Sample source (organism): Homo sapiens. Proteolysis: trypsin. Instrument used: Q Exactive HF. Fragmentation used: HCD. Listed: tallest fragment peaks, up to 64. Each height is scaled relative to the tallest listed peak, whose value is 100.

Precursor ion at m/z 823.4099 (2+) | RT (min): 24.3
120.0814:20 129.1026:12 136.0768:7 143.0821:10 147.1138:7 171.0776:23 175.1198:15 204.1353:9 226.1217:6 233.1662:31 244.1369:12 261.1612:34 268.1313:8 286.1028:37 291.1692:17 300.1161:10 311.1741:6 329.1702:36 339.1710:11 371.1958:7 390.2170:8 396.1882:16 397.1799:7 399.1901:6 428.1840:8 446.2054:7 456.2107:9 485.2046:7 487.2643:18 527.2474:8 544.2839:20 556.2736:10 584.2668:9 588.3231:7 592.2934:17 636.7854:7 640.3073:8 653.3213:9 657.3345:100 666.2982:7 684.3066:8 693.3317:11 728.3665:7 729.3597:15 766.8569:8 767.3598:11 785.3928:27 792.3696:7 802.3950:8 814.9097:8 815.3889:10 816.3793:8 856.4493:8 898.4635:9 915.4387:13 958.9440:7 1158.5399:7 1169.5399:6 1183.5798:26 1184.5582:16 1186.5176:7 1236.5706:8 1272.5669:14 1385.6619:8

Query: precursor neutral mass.
Subtract 1.00728 from the m/z and multiply the result by 2: 1644.805 Da.

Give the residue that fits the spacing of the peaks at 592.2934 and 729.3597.
The gap is 137.0663, which matches histidine (H), residue mass 137.0589.

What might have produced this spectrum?
IFINNEWHDSVSGK - very strong

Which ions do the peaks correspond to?
147.11  y1 +K
204.14  y2 +G
291.17  y3 +S
592.29  y6 +DSV
729.36  y7 +H
915.44  y8 +W
1158.54  y10 +NE
1272.57  y11 +N
636.79  y11^2
1385.66  y12 +I
693.33  y12^2
766.86  y13^2 +F
261.16  b2 +IF
1169.54  b9
129.10  y1-H2O
233.17  a2
814.91  precursor-NH3^2
120.08  immonium F
767.36  y13^2+i

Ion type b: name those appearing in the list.
b2 and b9.

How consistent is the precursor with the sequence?
Calculation gives m/z 823.4021, hence an error of +9.5 ppm.